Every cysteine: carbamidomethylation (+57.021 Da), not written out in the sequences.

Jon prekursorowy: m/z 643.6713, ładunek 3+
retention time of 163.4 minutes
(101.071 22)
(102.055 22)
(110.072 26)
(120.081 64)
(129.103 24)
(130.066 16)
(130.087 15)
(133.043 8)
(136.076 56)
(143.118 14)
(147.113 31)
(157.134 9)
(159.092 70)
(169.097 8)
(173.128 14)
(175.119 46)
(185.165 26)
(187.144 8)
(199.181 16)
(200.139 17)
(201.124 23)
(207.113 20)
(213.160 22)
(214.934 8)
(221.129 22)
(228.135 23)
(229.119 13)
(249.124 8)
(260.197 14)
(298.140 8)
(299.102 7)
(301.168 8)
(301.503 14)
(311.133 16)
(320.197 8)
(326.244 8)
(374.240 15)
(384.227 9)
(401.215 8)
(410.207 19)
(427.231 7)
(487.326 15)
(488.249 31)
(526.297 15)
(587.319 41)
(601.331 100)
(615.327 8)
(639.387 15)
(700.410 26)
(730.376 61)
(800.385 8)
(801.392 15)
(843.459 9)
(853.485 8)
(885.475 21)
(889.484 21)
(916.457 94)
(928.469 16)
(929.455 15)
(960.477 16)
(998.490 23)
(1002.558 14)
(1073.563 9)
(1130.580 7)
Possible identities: {"QAQVVLCTLWEPEVTR": "99%"}
Mods: only the fixed ones
Chemical formula: C85H137N23O26S
Monoisotopic mass: 1927.9826 Da
Precursor mass error: +4.9 ppm
Bonds covered: 8 of 15
Measured neutral mass: 1927.992 Da
Order not shown by the fragments: Q1-V4, T8-L9, P12-T15
Assigned peaks:
(101.071 22) [a_1]
(102.055 22) [Imm-E]
(110.072 26) [?]
(120.081 64) [?]
(129.103 24) [?]
(130.066 16) [?]
(130.087 15) [?]
(133.043 8) [Imm-C(cam)]
(136.076 56) [?]
(143.118 14) [?]
(147.113 31) [?]
(157.134 9) [?]
(159.092 70) [Imm-W]
(169.097 8) [?]
(173.128 14) [?]
(175.119 46) [y_1]
(185.165 26) [?]
(187.144 8) [?]
(199.181 16) [?]
(200.139 17) [?]
(201.124 23) [?]
(207.113 20) [?]
(213.160 22) [?]
(214.934 8) [?]
(221.129 22) [?]
(228.135 23) [?]
(229.119 13) [?]
(249.124 8) [?]
(260.197 14) [?]
(298.140 8) [?]
(299.102 7) [?]
(301.168 8) [y_5++]
(301.503 14) [?]
(311.133 16) [b_3-NH3]
(320.197 8) [?]
(326.244 8) [?]
(374.240 15) [?]
(384.227 9) [?]
(401.215 8) [?]
(410.207 19) [b_4-NH3]
(427.231 7) [b_4]
(487.326 15) [?]
(488.249 31) [?]
(526.297 15) [b_5]
(587.319 41) [?]
(601.331 100) [y_5]
(615.327 8) [?]
(639.387 15) [b_6]
(700.410 26) [?]
(730.376 61) [y_6]
(800.385 8) [?]
(801.392 15) [?]
(843.459 9) [?]
(853.485 8) [?]
(885.475 21) [?]
(889.484 21) [?]
(916.457 94) [y_7]
(928.469 16) [?]
(929.455 15) [?]
(960.477 16) [?]
(998.490 23) [?]
(1002.558 14) [?]
(1073.563 9) [?]
(1130.580 7) [y_9]

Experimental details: Sample conditions: organism: Gallus gallus; fraction: high-pH fraction 7. Proteins were digested with trypsin. Acquisition: HCD on Q Exactive.